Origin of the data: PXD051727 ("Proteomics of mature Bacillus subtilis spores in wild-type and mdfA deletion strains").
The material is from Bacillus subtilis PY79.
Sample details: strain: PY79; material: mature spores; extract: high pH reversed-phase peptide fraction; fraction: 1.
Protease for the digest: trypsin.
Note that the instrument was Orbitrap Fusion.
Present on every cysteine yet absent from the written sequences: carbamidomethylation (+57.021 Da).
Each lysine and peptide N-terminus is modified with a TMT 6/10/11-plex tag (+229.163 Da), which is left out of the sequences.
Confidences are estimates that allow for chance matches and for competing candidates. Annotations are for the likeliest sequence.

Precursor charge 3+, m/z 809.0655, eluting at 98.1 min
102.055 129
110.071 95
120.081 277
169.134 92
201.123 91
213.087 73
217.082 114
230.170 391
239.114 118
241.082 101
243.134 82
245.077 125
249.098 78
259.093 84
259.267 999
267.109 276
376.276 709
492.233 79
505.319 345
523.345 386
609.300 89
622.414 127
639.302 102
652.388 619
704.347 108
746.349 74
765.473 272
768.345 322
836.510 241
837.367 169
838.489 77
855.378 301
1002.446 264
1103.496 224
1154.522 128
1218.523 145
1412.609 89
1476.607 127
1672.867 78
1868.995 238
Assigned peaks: y1 (376.276); y3 (652.388); intact tag (230.170); y2 (505.319); b4 (768.345); b5 (855.378); immonium F (120.081); y4 (765.473); b6 (1002.446); y5 (836.510); b7 (1103.496); b5-H2O (837.367); b8 (1218.523); immonium E (102.055); b8-CH4SO (1154.522); b10 (1476.607); int. DE (245.077); int. ES (217.082); b4-CH4SO (704.347); b3 (639.302); int. EE-H2O (241.082); b10-CH4SO (1412.609); int. EE (259.093); int. EI (243.134); b2 (492.233)
Assignment: DM[+15.9949]FESFTDEEIAIFEK (confidence 99%)
Chemical formula: C104[13C]8H167N19[15N]2O36S | Calculated monoisotopic mass: 2424.1812 Da | Precursor error: -2.7 ppm | Share of listed intensity explained: 66% | Bonds covered: 13 of 15 | Protein: Uncharacterized HTH-type transcriptional regulator YsmB (ysmB, P97247) | Measured neutral mass: 2424.175 Da